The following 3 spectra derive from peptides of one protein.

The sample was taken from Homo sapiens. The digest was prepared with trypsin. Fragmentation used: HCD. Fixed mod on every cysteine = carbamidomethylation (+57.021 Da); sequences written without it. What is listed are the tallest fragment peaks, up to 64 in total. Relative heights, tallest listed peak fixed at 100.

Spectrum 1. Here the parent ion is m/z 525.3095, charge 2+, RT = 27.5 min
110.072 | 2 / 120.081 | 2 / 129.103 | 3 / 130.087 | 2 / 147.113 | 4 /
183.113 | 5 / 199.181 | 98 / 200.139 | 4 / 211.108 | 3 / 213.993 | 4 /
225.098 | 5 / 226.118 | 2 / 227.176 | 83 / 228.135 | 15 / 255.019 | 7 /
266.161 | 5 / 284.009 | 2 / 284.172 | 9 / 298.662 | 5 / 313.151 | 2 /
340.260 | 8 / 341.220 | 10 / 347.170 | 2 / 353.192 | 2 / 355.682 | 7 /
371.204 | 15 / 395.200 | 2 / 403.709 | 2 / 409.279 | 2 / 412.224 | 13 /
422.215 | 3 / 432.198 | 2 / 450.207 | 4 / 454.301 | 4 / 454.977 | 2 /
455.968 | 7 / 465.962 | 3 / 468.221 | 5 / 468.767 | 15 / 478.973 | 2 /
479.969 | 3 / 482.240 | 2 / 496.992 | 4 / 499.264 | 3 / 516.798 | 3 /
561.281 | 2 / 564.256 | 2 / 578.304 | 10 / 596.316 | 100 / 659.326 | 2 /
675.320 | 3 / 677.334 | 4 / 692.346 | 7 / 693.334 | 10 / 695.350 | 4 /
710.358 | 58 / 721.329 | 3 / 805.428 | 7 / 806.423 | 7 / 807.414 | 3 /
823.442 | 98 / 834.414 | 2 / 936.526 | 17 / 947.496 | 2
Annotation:
147.11 y1
284.17 y2
371.20 y3
499.26 y4
596.32 y5
298.66 y5 2+
710.36 y6
355.68 y6 2+
823.44 y7
412.22 y7 2+
936.53 y8
468.77 y8 2+
227.18 b2
340.26 b3
454.30 b4
129.10 y1-H2O
130.09 y1-NH3
266.16 y2-H2O
353.19 y3-H2O
482.24 y4-NH3
578.30 y5-H2O
692.35 y6-H2O
693.33 y6-NH3
347.17 y6-NH3 2+
805.43 y7-H2O
806.42 y7-NH3
403.71 y7-NH3 2+
199.18 a2
516.80 p-NH3 2+
200.14 int. LN-CO
225.10 int. SH
226.12 int. PQ
228.14 int. LN
313.15 int. PQS
341.22 int. LLN
450.21 int. PQSH
110.07 imm. H
Match: ILLNPQSHK
Chance of being right: 0.99
Lower-ranked matches: none close

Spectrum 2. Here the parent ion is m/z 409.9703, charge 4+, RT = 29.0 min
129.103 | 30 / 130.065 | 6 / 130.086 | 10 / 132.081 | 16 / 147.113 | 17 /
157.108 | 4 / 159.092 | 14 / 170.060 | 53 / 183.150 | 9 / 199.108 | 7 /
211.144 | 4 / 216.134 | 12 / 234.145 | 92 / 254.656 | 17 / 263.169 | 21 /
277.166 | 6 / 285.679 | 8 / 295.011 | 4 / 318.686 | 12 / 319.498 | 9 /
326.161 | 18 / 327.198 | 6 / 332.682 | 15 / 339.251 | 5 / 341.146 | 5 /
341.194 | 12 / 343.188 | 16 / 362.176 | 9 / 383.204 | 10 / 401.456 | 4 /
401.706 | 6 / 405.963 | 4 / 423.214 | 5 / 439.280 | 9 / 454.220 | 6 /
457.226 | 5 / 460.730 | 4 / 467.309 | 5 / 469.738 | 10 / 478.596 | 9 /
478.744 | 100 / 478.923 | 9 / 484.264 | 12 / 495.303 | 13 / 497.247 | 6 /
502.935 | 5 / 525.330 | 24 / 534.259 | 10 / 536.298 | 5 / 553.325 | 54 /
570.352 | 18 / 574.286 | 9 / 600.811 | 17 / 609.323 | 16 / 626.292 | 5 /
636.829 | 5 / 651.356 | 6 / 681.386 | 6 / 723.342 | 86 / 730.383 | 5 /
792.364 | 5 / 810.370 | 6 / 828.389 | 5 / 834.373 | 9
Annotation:
147.11 y1
234.15 y2
574.29 y6
730.38 y7
478.74 y9 2+
319.50 y9 3+
484.26 y13 3+
343.19 b2
553.33 b4
277.17 b4 2+
681.39 b5
341.19 b5 2+
129.10 y1-H2O
130.09 y1-NH3
216.13 y2-H2O
469.74 y9-H2O 2+
534.26 y10-NH3 2+
326.16 b2-NH3
423.21 b3-NH3
536.30 b4-NH3
332.68 b5-NH3 2+
525.33 a4
183.15 int. PI-CO
211.14 int. PI
341.15 int. PAGD
383.20 int. PER
495.30 int. RPIQ
159.09 imm. W
Match: WRPIQPERPAGDSK
Chance of being right: 0.99
Lower-ranked matches: none close

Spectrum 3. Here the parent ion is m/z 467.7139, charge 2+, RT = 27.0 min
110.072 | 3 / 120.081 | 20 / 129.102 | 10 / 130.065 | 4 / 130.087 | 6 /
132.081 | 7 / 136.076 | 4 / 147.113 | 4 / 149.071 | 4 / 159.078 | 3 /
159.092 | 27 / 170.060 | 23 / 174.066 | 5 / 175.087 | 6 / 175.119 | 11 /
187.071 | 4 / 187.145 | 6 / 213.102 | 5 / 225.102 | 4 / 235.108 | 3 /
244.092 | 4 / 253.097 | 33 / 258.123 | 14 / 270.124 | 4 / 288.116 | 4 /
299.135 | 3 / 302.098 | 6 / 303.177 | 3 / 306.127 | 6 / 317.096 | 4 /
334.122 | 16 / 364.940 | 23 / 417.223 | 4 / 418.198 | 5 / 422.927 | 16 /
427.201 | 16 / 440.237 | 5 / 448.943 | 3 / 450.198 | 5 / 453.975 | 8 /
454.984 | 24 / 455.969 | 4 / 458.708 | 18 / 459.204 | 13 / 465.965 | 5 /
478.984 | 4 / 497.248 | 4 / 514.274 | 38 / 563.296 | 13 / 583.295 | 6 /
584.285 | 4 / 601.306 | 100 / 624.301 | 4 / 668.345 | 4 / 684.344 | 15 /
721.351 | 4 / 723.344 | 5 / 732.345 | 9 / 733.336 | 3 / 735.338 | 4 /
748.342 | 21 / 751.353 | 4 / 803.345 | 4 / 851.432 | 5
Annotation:
175.12 y1
303.18 y2
417.22 y3
514.27 y4
601.31 y5
748.34 y6
334.12 b2
497.25 y4-NH3
583.30 y5-H2O
584.29 y5-NH3
684.34 y6-CH4SO
270.12 b2-CH4SO
306.13 a2
458.71 p-H2O 2+
459.20 p-NH3 2+
299.14 int. SPN
159.09 imm. W
Match: WM[+15.9949]SPNQR
Chance of being right: 0.99
Lower-ranked matches: none close

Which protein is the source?
Ceramide kinase-like protein (CERKL, Q49MI3).

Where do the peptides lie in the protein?
WRPIQPERPAGDSK (70-83), ILLNPQSHK (171-179), WMSPNQR (365-371).

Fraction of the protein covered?
30 of the 558 residues, or 5%.